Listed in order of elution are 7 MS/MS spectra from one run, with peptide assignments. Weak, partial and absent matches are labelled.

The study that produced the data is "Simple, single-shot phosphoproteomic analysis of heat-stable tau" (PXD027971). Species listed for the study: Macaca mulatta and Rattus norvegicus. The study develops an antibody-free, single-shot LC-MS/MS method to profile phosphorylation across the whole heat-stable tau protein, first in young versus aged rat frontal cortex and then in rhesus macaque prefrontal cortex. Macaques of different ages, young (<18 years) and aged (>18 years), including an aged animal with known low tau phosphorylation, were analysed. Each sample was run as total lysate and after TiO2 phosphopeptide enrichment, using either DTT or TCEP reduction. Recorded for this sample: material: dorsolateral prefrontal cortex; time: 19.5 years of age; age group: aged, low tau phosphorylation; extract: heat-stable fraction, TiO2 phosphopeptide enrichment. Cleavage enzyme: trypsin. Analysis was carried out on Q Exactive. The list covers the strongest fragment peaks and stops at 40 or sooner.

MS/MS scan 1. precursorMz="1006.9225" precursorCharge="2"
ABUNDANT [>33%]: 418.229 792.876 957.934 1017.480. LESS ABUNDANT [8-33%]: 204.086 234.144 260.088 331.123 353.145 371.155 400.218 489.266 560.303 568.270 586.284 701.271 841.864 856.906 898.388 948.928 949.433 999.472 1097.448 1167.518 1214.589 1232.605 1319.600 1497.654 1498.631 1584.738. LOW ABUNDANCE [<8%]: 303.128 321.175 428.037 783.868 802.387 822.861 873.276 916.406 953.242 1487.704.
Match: SDGAPASDSKPGS(ph)SEAAPSSK
Reliability: low
Next best: SDGAPASDSKPGSS(ph)EAAPSSK (very low); SDGAPASDS(ph)KPGSSEAAPSSK (very low); SDGAPAS(ph)DSKPGSSEAAPSSK (very low)
Explained peaks (best match): [(234.144, "y2"), (260.088, "b3"), (303.128, "a4"), (321.175, "y3"), (331.123, "b4"), (371.155, "internal-PASD"), (400.218, "y4-H2O"), (418.229, "y4"), (489.266, "y5"), (560.303, "y6"), (586.284, "internal-PASDSK"), (701.271, "b8"), (792.876, "y17-H3PO4²⁺"), (841.864, "y17²⁺"), (856.906, "y19-H3PO4²⁺"), (898.388, "b10-H2O"), (916.406, "b10"), (957.934, "parent-H3PO4²⁺"), (999.472, "y11-H3PO4"), (1097.448, "y11"), (1214.589, "y13-H3PO4"), (1487.704, "y16-H3PO4"), (1497.654, "b17-H3PO4"), (1584.738, "y17-H3PO4")]

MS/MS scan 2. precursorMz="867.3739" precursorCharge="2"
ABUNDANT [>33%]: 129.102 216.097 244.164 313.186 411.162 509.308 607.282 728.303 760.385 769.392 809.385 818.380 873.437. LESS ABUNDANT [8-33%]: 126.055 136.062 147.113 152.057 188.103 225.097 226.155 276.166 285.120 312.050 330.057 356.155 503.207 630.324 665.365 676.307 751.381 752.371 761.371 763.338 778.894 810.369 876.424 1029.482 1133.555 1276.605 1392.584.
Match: NTSAEKELSS(ph)PVS(ph)PK
Reliability: high
Next best: none found
Explained peaks: [(129.102, "y1-H2O"), (147.113, "y1"), (188.103, "a2"), (216.097, "b2"), (226.155, "y2-H2O"), (244.164, "y2"), (285.120, "b3-H2O"), (313.186, "y3-H3PO4"), (356.155, "b4-H2O"), (411.162, "y3"), (503.207, "b5"), (509.308, "y5-H3PO4"), (607.282, "y5"), (676.307, "y6-H3PO4"), (763.338, "y7-H3PO4"), (818.380, "parent-H3PO4²⁺"), (873.437, "b8"), (876.424, "y8-H3PO4"), (1029.482, "b10-H3PO4"), (1133.555, "y10-H3PO4"), (1392.584, "b13-H3PO4")]

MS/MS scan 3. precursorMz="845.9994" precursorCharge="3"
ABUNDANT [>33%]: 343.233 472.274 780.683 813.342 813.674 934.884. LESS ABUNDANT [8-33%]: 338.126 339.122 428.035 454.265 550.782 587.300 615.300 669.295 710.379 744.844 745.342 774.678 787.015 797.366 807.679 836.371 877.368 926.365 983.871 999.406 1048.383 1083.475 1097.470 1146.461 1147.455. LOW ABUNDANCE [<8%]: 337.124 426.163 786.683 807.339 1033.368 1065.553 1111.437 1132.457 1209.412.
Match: GEAERGS(ph)GGS(ph)SGDELREDDEPVK
Reliability: medium
Next best: GEAERGS(ph)GGSS(ph)GDELREDDEPVK (very low)
Explained peaks (best match): [(343.233, "y3"), (454.265, "y4-H2O"), (472.274, "y4"), (550.782, "y9²⁺"), (587.300, "y5"), (615.300, "y10²⁺"), (669.295, "b7-H3PO4"), (744.844, "y13²⁺"), (745.342, "y13²⁺ 13C"), (813.342, "parent-H3PO4³⁺"), (813.674, "parent-H3PO4³⁺ 13C"), (836.371, "y16-H3PO4²⁺"), (926.365, "b18-H3PO4²⁺"), (983.871, "b19-H3PO4²⁺"), (1048.383, "b20-H3PO4²⁺"), (1146.461, "b22-H3PO4²⁺"), (1209.412, "b13-H3PO4")]

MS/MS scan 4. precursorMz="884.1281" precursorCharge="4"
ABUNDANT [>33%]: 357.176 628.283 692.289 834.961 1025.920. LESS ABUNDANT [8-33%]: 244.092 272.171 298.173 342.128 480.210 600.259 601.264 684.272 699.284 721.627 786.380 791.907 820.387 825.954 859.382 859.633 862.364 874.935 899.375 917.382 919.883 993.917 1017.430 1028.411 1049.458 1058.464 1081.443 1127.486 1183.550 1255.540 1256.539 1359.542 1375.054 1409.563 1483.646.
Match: NLENEGKPEDEVEPDDEGKSDEEEKPDM(ox)EGK
Reliability: fairly high
Next best: none found
Explained peaks: [(244.092, "internal-EN"), (342.128, "internal-PED"), (357.176, "b3"), (480.210, "y4"), (600.259, "b5"), (692.289, "y6"), (699.284, "internal-PEDEVE"), (820.387, "y7"), (862.364, "y15²⁺"), (919.883, "y16²⁺"), (993.917, "y18-CH4SO²⁺"), (1025.920, "y18²⁺"), (1081.443, "y19-H2O²⁺"), (1255.540, "b11"), (1375.054, "y24²⁺"), (1409.563, "y12"), (1483.646, "b13")]

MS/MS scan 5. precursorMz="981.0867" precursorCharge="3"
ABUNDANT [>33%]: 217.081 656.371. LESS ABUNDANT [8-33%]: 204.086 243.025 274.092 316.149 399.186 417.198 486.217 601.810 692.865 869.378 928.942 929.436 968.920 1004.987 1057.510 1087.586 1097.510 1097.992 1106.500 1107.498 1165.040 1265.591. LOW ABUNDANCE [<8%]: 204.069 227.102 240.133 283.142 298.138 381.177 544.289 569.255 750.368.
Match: SEVTSQSGLSNSS(ph)DS(ph)LDSSTRPPSVTR
Reliability: very low
Next best: SEVTSQSGLS(ph)NSSDS(ph)LDSSTRPPSVTR (very low); SEVTSQS(ph)GLSNSSDS(ph)LDSSTRPPSVTR (very low); SEVTSQSGLSNS(ph)SDS(ph)LDSSTRPPSVTR (very low)
Explained peaks (best match): [(217.081, "b2"), (298.138, "b3-H2O"), (316.149, "b3"), (399.186, "b4-H2O"), (417.198, "b4"), (486.217, "b5-H2O"), (544.289, "y10²⁺"), (601.810, "y11²⁺"), (656.371, "y6"), (692.865, "y13-H3PO4²⁺"), (750.368, "y14-H3PO4²⁺"), (1087.586, "y10"), (1106.500, "y21-H3PO4²⁺")]

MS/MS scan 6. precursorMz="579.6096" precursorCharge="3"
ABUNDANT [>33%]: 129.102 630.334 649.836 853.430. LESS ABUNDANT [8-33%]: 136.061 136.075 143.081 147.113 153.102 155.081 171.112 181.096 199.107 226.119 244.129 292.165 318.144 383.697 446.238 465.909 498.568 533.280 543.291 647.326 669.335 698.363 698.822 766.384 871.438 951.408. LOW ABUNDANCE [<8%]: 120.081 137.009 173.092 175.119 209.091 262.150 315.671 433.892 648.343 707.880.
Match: AATPPGYKPGS(ph)PPNFR
Reliability: fairly high
Next best: none found
Explained peaks: [(120.081, "imm F"), (136.075, "imm Y"), (143.081, "b2"), (155.081, "internal-PG"), (171.112, "internal-TP-CO"), (173.092, "internal-AT"), (175.119, "y1"), (181.096, "internal-TP-H2O"), (199.107, "internal-TP"), (226.119, "b3-H2O"), (244.129, "b3"), (292.165, "internal-YK"), (315.671, "y5²⁺"), (318.144, "internal-PGY"), (446.238, "internal-PGYK"), (498.568, "y13³⁺"), (533.280, "y4"), (543.291, "internal-PPGYK"), (630.334, "y5"), (649.836, "y12-H3PO4²⁺"), (698.363, "y13-H3PO4²⁺"), (698.822, "y12²⁺"), (853.430, "y8-H3PO4"), (951.408, "y8")]

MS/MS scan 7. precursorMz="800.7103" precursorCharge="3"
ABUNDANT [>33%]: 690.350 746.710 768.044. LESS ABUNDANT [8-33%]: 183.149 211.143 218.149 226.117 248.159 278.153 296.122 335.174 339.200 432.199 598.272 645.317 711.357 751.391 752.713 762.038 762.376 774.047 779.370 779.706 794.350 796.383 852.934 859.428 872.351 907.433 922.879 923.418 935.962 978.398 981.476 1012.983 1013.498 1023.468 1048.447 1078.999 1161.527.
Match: M(ox)QRPS(ph)LPDLSRPNTTSSTGMK
Reliability: fairly high
Next best: none found
Explained peaks: [(183.149, "internal-LP-CO"), (211.143, "internal-LP"), (278.153, "y2"), (335.174, "y3"), (432.199, "b3"), (598.272, "b5-H3PO4"), (690.350, "y13²⁺"), (711.357, "b6-H3PO4"), (768.044, "parent-H3PO4³⁺"), (779.370, "parent-CH4SO³⁺"), (779.706, "parent-CH4SO³⁺ 13C"), (796.383, "y15²⁺"), (852.934, "y16²⁺"), (935.962, "y18-H3PO4²⁺"), (1012.983, "b19-H3PO4²⁺"), (1023.468, "y10")]